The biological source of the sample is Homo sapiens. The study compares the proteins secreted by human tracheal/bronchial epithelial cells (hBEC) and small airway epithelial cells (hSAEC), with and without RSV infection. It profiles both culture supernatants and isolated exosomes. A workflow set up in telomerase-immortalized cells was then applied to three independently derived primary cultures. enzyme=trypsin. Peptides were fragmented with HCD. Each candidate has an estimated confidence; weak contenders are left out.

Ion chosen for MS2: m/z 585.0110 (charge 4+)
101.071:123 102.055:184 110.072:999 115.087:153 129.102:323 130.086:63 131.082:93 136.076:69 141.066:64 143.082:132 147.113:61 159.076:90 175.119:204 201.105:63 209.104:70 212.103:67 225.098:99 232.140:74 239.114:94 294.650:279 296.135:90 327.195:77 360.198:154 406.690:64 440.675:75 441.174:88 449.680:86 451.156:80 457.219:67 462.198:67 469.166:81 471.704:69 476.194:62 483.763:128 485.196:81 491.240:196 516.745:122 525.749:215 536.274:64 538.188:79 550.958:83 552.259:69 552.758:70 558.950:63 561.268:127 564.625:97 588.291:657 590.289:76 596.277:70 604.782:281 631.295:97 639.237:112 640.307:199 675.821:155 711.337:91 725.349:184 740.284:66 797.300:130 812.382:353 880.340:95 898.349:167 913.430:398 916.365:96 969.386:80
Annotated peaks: 175.119 is y1 +R; 232.140 is y2 +G; 360.198 is y3 +Q; 491.240 is y4 +M; 588.291 is y5 +P; 294.650 is y5^2+; 725.349 is y6 +H; 812.382 is y7 +S; 406.690 is y7^2+; 913.430 is y8 +T; 457.219 is y8^2+; 525.749 is y9^2+ +H; 561.268 is y10^2+ +A; 604.782 is y11^2+ +S; 640.307 is y12^2+ +A; 675.821 is y13^2+ +A; 711.337 is y14^2+ +A; 469.166 is b4; 916.365 is b9; 516.745 is y9-H2O^2+; 552.259 is y10-H2O^2+; 552.758 is y10-NH3^2+; 631.295 is y12-H2O^2+; 451.156 is b4-H2O; 538.188 is b5-H2O; 639.237 is b6-H2O; 740.284 is b7-H2O; 797.300 is b8-H2O; 898.349 is b9-H2O; 449.680 is b9-H2O^2+; 969.386 is b10-H2O; 485.196 is b10-H2O^2+; 102.055 is a1; 441.174 is a4; 115.087 is int. AA-CO; 131.082 is int. TG-CO; 141.066 is int. TG-H2O; 143.082 is int. AA; 159.076 is int. TG; 209.104 is int. AH; 225.098 is int. SH; 239.114 is int. HT; 296.135 is int. SAH; 101.071 is imm. Q; 110.072 is imm. H
Leading candidate: EDSHSTTGTAAASAHTSHPMQGR
Assignment confidence: 0.99
Modifications: none
Calculated monoisotopic mass: 2336.0200 Da
Precursor error: -2.2 ppm
Matched intensity: 82%
Backbone bonds with an ion: 15 of 22
Protein: CD44 antigen (CD44, P16070)
Location: 418-440
Organism: Homo sapiens
Stretches of unproven order: E1-H4, S5-T9